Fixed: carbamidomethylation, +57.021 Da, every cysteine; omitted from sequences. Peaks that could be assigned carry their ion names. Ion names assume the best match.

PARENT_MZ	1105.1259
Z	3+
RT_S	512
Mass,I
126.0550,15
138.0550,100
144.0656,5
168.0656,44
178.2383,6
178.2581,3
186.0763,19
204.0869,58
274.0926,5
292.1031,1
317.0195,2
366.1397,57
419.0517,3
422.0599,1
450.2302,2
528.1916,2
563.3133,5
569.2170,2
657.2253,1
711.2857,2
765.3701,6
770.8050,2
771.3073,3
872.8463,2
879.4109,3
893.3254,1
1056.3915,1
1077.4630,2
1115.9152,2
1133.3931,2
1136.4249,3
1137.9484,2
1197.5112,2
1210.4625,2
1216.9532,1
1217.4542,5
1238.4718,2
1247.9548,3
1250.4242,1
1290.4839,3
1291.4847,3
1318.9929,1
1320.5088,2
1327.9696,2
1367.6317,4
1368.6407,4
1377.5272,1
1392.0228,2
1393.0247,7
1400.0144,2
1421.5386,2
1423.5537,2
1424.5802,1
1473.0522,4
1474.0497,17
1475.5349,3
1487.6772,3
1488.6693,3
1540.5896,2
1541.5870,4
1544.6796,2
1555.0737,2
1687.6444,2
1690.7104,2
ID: unassigned

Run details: Derived from Homo sapiens. Sample conditions: material: blood plasma, purified IgG; clinical group: prostate carcinoma; extract: HILIC N-glycopeptide enrichment. Peptides were generated by digestion with trypsin. Peptides were fragmented with HCD and the spectra were recorded on Orbitrap Fusion Lumos.